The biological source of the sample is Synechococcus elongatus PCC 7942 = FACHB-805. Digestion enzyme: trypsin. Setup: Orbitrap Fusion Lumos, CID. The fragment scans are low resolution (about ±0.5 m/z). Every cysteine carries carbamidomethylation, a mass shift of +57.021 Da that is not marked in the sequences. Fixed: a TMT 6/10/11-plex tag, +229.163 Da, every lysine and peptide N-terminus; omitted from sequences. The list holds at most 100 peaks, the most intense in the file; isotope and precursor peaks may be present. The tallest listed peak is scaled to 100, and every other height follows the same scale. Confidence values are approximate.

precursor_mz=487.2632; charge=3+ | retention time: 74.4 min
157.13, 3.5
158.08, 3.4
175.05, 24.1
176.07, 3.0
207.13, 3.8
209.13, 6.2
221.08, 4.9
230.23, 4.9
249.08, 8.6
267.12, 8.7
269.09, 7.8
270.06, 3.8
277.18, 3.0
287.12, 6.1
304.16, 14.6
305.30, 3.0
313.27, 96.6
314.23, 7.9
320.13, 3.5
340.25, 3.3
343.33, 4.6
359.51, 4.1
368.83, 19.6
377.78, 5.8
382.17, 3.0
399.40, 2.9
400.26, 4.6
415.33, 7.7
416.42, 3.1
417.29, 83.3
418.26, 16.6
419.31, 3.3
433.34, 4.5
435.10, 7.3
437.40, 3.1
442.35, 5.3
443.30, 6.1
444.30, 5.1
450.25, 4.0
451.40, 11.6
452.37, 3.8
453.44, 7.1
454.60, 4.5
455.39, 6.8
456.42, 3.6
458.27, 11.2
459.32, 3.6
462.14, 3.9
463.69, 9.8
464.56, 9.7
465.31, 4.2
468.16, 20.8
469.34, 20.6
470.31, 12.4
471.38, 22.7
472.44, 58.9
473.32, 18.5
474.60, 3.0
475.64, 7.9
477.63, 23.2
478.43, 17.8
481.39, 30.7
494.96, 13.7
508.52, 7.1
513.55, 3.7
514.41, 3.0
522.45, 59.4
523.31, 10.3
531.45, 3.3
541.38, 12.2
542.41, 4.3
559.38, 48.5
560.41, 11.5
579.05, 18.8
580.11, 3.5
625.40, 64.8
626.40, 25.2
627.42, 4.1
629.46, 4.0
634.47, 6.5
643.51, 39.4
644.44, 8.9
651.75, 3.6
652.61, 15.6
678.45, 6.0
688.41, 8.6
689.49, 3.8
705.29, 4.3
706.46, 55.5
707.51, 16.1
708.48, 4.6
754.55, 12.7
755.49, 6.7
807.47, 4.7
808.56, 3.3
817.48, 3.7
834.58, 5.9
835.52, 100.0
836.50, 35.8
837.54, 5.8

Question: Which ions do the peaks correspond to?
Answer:
* 175.05 = y1
* 304.16 = y2
* 417.29 = y3
* 625.40 = y5
* 313.27 = y5 2+
* 754.55 = y6
* 377.78 = y6 2+
* 451.40 = y7 2+
* 494.96 = y8 2+
* 343.33 = b1
* 472.44 = b2
* 706.46 = b4
* 835.52 = b5
* 522.45 = b7 2+
* 579.05 = b8 2+
* 643.51 = b9 2+
* 368.83 = y6-H2O 2+
* 541.38 = b3-H2O
* 688.41 = b4-H2O
* 559.38 = b3 or y9 2+
* 481.39 = prec-H2O 3+
* 473.32 = b2 13C
* 542.41 = b3-H2O 13C
* 626.40 = y5 13C
* 689.49 = b4-H2O 13C
* 707.51 = b4 13C
* 755.49 = y6 13C
* 836.50 = b5 13C

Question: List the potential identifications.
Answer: LESFEHALER (very high)

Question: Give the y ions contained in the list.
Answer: y1, y2, y3, y5, y6, y7 and y8.